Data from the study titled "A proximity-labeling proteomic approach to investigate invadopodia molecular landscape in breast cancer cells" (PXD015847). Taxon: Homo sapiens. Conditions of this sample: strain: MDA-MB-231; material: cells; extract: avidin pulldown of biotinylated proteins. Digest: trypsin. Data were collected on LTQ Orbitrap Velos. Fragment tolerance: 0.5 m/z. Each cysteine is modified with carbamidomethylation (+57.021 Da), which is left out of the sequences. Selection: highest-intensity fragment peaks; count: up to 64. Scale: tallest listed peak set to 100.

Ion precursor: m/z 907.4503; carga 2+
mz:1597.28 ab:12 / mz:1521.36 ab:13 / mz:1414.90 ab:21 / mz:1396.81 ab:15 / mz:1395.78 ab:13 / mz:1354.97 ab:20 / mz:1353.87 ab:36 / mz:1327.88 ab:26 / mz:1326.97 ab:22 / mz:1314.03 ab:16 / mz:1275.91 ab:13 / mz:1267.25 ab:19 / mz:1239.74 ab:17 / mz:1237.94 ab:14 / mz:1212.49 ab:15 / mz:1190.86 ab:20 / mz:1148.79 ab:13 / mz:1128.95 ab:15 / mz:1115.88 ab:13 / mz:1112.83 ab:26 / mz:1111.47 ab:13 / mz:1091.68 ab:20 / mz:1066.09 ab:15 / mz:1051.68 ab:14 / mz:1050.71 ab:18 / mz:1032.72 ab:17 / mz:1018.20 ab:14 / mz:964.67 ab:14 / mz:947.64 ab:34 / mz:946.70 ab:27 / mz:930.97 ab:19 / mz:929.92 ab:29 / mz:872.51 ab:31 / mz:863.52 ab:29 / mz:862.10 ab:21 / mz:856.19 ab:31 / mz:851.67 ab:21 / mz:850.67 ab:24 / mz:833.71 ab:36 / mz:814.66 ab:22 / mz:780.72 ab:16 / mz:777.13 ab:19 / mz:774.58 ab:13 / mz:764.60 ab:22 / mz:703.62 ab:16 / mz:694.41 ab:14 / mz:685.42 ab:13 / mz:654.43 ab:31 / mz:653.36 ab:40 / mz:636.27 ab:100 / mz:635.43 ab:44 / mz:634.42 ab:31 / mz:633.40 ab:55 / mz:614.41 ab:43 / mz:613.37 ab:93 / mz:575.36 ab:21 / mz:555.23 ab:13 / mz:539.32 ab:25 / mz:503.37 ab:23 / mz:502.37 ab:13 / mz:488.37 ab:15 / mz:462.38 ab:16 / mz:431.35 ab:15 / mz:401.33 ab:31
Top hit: [Formyl]-SFSSTLLSIFQSSPER
Conf.: speculative, 20%
Other possibilities: [Formyl]-SFSSTLLSLFQSSPER [speculative, 20%]
Fragment ions for the first candidate: y3 at 401.33, y4 at 488.37, y5 at 575.36, b6-H2O at 633.40, y6 at 703.62, b7 at 764.60, b8-H2O or y7-NH3 at 833.71, y7 at 850.67, b9-H2O or y8-NH3 at 946.70, b9 at 964.67, y9-H2O at 1032.72, y9 at 1050.71, y9 M+1 at 1051.68, b11 at 1239.74, b12 at 1326.97, b13-H2O at 1395.78, b13-NH3 at 1396.81